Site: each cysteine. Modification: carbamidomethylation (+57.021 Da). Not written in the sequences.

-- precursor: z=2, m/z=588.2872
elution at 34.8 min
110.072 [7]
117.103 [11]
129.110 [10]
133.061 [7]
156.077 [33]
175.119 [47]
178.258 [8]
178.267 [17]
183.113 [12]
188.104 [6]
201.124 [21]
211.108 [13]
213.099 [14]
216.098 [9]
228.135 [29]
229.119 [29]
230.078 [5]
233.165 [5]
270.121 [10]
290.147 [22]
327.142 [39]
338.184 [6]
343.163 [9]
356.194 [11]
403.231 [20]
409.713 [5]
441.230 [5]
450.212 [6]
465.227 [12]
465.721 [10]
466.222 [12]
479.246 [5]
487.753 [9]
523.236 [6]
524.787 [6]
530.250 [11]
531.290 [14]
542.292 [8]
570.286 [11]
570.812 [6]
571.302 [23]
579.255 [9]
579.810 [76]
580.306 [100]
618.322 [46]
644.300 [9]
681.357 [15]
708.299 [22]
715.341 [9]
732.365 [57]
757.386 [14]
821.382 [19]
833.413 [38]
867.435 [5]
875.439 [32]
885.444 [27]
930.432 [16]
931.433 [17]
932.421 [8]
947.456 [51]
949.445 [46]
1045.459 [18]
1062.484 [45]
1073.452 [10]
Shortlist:
1) LDNTNSQIDR (prob. 99%)
Mods: none
Calculated monoisotopic mass: 1174.5578 Da
Bonds covered: 9 of 9
Protein match: 3-deoxy-manno-octulosonate cytidylyltransferase protein (kdsB2, Q2K5X4)
Position in protein: 247-256
Organism: Rhizobium etli
Stretches of unproven order: none
Peaks accounted for:
* 732.37 = y6
* 947.46 = y8
* 175.12 = y1
* 618.32 = y5
* 1062.48 = y9
* 833.41 = y7
* 229.12 = b2
* 290.15 = y2
* 201.12 = a2
* 403.23 = y3
* 1045.46 = y9-NH3
* 931.43 = y8-NH3 isotope
* 930.43 = y8-NH3
* 531.29 = y4
* 211.11 = b2-H2O
* 466.22 = y8-NH3 2+ isotope
* 465.23 = y8-H2O 2+
* 465.72 = y8-NH3 2+
* 343.16 = b3
* 715.34 = y6-NH3
* 523.24 = y9-NH3 2+

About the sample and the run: The sample was obtained from Rhizobium etli CFN 42. The sample: strain: CFN42; material: free-living cells; setting: free-living culture; time: 6 h growth; medium: minimal medium with ammonium chloride and succinate. Proteolytic enzyme: trypsin. Acquisition: HCD on LTQ.